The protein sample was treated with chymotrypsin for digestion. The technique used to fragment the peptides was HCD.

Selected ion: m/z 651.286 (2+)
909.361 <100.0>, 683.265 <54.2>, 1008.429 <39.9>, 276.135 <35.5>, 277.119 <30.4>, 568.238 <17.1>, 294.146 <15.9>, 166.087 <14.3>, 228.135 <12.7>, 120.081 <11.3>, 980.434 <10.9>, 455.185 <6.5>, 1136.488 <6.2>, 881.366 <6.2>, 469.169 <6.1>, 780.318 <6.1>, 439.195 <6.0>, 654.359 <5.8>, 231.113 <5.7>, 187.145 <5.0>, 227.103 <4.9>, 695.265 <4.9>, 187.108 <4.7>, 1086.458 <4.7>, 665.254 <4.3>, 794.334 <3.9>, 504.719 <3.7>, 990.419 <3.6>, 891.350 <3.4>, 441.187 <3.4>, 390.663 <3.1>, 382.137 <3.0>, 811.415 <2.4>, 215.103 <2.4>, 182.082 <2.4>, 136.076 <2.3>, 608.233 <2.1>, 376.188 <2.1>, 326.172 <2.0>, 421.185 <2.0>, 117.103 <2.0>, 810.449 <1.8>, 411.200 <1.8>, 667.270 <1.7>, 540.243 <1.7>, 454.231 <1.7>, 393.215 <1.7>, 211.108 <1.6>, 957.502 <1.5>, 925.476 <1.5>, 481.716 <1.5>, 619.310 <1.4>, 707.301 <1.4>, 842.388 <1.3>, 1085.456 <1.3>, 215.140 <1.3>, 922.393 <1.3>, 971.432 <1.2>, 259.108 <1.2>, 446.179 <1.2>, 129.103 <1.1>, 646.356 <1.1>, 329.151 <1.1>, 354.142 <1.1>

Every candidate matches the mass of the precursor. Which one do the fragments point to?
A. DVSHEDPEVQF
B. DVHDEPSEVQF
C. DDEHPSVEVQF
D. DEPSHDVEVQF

DVSHEDPEVQF, choice A.

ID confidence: near certain
Peak annotations: 166.087: y1, 294.146: y2, 393.215: y3, 619.310: y5, 215.103: b2, 439.195: b4, 568.238: b5, 683.265: b6, 780.318: b7, 390.663: b7²⁺, 909.361: b8, 455.185: b8²⁺, 1008.429: b9, 504.719: b9²⁺, 1136.488: b10, 276.135: y2-H2O, 277.119: y2-NH3, 376.188: y3-NH3, 421.185: b4-H2O, 665.254: b6-H2O, 891.350: b8-H2O, 446.179: b8-H2O²⁺, 990.419: b9-H2O, 187.108: a2, 411.200: a4, 540.243: a5, 881.366: a8, 980.434: a9, 227.103: internal PE, 228.135: internal VQ, 326.172: internal PEV, 354.142: internal SHE, 382.137: internal HED, 454.231: internal PEVQ, 469.169: internal SHED, 120.081: Imm-F